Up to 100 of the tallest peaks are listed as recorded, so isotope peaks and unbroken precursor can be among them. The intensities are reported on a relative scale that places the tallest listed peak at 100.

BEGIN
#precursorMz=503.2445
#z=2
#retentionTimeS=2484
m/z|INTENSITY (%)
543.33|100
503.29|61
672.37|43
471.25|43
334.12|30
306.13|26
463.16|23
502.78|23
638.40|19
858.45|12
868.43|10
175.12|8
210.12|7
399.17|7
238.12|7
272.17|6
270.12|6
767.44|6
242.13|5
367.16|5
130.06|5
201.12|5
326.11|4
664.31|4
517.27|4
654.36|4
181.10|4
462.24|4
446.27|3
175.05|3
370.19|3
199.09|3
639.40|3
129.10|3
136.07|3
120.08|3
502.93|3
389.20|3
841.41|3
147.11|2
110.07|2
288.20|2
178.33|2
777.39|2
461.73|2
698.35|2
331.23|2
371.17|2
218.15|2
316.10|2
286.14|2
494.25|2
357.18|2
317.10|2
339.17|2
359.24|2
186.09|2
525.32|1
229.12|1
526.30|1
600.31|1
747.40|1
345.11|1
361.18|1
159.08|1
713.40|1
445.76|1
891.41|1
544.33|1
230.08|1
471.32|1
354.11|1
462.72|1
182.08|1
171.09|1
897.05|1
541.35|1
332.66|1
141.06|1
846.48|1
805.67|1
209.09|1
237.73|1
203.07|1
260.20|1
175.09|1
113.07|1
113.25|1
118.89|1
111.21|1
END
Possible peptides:
1. M(+15.99)WEPSAIR, probability 0.99
Formula: C44H68N12O13S; Precursor mass error: -0.5 ppm; Bonds covered: 7 of 7; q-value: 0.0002
Peak identities:
y1: 175.12
y2: 288.20
y3: 359.24
y4: 446.27
y5: 543.33
y5++: 272.17
y6: 672.37
y7: 858.45
b2: 334.12
b3: 463.16
y5-H2O: 525.32
y5-NH3: 526.30
y6-H2O: 654.36
y7-NH3: 841.41
b2-CH4SO: 270.12
b3-CH4SO: 399.17
a2: 306.13
precursor-CH4SO++: 471.25
int(SA-H2O): 141.06
int(SA): 159.08
y5 13C: 544.33

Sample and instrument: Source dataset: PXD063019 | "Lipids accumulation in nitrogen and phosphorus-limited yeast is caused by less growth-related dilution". Species listed for the study: Yarrowia lipolytica and Rhodotorula toruloides. Sample conditions: strain: IFO0880; material: cells; method: label-free data-dependent acquisition, Orbitrap Fusion Lumos. Proteins were cut into peptides with trypsin. The technique used to fragment the peptides was HCD.